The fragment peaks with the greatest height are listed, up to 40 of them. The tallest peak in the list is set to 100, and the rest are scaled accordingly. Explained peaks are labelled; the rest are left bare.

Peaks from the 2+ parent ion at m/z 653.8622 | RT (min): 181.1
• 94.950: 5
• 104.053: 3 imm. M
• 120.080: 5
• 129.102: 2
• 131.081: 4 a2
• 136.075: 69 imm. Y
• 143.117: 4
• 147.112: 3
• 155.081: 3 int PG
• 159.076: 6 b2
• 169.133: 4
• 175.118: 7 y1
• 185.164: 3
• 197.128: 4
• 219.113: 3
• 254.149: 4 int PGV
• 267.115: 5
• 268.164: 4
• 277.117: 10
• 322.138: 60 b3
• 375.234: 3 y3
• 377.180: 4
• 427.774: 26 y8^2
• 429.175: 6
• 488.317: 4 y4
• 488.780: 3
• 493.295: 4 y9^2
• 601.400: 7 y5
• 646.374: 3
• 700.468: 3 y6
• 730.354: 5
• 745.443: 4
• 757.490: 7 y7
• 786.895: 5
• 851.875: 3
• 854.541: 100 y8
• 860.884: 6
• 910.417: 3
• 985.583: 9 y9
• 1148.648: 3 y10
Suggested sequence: SAYMPGVLLTVR - near certain
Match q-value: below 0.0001
Precursor neutral mass: 1305.710 Da
Order not fixed by the main ion series: S1-A2, T10-V11

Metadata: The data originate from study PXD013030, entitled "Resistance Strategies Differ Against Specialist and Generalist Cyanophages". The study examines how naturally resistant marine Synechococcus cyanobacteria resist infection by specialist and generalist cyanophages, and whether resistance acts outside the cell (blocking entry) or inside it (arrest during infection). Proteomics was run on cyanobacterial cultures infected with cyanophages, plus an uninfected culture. Conditions of this sample: organism: Synechococcus; treatment: cyanophage infection. The peptides result from digestion with trypsin. Fragmentation by HCD; spectra measured on Q Exactive.